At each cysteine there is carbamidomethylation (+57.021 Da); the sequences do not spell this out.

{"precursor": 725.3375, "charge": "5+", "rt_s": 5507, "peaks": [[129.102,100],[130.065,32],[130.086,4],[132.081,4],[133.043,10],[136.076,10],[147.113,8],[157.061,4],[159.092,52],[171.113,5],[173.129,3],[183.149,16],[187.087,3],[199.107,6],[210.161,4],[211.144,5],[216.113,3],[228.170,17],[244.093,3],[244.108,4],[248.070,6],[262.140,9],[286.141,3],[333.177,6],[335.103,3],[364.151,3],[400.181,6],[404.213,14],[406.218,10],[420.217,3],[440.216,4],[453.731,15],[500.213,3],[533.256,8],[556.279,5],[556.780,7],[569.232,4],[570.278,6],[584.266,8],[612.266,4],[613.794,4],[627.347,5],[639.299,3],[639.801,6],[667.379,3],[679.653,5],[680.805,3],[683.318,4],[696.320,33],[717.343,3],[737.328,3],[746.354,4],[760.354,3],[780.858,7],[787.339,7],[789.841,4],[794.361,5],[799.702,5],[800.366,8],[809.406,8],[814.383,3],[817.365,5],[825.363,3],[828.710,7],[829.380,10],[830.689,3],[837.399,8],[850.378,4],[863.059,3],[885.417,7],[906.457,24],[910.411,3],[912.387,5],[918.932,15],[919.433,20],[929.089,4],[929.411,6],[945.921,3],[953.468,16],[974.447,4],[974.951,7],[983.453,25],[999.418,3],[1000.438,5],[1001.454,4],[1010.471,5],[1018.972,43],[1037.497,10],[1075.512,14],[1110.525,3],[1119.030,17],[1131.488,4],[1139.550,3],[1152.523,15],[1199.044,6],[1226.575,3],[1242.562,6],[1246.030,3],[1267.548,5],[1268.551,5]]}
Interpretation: KVPTSNTEGGWSCSLAEYIRHN[Ammonia-loss]DMPIYEAADK
How sure: very low
Measured neutral mass: 3621.651 Da
What each peak is:
147.113  y1+
262.140  y2+
333.177  y3+
404.213  y4+
533.256  y5+
696.320  y6+
809.406  y7+
906.457  y8+
453.731  y8++
1037.497  y9+
1152.523  y10+
974.447  y16++
228.170  b2+
627.347  b6+
1119.030  b20++
746.354  b20+++
129.102  y1-H2O+
130.086  y1-NH3+
1001.454  y17-NH3++
210.161  b2-H2O+
211.144  b2-NH3+
420.217  b8-H2O++
953.468  b10-H2O+
1139.550  b11-H2O+
570.278  b11-H2O++
1226.575  b12-H2O+
613.794  b12-H2O++
737.328  b14-H2O++
794.361  b15-NH3++
829.380  b16-H2O++
1110.525  b20-NH3++
244.093  internal-EGG
286.141  internal-PTS
335.103  internal-SCS
364.151  internal-AEY
400.181  internal-PTSN
133.043  immonium C(cam)
136.076  immonium Y
159.092  immonium W
974.951  y16++ isotope

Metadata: The proteins were cleaved with trypsin. Instrument used: Orbitrap Exploris 480. Fragmentation used: HCD.